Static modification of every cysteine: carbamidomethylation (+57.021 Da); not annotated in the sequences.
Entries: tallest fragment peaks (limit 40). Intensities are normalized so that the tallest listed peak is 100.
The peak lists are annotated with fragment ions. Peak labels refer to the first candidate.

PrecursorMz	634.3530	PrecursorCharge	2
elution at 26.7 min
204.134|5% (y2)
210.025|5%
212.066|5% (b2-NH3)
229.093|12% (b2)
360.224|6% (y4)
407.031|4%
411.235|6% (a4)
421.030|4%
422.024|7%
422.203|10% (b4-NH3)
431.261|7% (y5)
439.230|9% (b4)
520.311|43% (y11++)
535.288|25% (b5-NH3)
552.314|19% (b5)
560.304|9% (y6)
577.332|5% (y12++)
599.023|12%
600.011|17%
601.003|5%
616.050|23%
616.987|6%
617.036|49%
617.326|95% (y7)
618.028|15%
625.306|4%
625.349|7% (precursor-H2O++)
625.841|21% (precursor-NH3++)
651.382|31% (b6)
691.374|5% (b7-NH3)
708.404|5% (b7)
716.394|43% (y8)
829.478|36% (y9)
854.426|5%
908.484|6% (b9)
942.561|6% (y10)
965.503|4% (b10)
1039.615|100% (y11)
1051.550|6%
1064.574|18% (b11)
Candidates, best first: {"NNPILVGEAGVGK": "very strong"}
Precursor error: -1.4 ppm; Intensity explained: 77%; Source protein: ATP-dependent Clp protease ATP-binding subunit ClpL (clpL, Q99R88); Species: Staphylococcus aureus

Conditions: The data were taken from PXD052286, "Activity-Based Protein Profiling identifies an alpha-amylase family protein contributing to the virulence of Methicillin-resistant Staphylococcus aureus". The sample was taken from Staphylococcus aureus. Conditions of this sample: strain: USA300 JE2; material: cells; medium: tryptic soy agar with 100 mM MgCl2; time: 24 h growth; extract: streptavidin enrichment of probe-labelled proteins. Digestion of the proteins employed trypsin. Measured on LTQ Orbitrap (CID).